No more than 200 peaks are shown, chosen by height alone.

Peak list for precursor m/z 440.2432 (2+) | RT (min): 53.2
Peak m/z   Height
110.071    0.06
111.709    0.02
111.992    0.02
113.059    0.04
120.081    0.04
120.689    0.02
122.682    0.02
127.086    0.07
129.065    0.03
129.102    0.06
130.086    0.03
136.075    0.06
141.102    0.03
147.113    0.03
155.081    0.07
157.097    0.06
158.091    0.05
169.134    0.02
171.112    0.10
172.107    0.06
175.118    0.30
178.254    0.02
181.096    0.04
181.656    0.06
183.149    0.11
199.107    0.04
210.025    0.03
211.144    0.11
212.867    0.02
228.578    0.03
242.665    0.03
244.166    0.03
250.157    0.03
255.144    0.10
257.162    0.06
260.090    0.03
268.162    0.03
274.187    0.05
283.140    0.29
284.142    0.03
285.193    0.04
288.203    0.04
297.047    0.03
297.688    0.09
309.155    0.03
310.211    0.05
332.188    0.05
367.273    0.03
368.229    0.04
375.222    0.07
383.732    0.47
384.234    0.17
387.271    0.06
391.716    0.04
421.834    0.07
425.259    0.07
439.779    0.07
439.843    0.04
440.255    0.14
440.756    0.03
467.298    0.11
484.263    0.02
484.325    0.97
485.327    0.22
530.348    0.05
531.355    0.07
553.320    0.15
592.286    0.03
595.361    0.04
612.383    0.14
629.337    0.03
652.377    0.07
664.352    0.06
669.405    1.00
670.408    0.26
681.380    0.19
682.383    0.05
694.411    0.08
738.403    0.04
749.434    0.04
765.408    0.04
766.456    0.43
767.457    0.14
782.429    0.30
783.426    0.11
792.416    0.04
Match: PTQQHIR
ID confidence: 0.99
Theoretical neutral mass: 878.4722 Da
Mass error: -0.5 ppm
Cleavages seen: 6 of 6
Cleavage: one end was not made by the enzyme
Peaks accounted for:
ion	m/z
imm. H	110.071
y1-NH3	158.091
a2	171.112
y1	175.118
b2-H2O	181.096
b2	199.107
y2	288.203
b3-H2O	309.155
y6^2	391.716
y3	425.259
y4	553.320
b5	592.286
y5-NH3	664.352
y5	681.380
y5 M+1	682.383
y6-NH3	765.408
y6	782.429
y6 M+1	783.426

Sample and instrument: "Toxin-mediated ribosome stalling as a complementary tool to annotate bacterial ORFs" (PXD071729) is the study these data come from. The origin of the sample is Mycobacterium tuberculosis H37Rv. Digestion: trypsin. The mass spectrometer was Orbitrap Eclipse.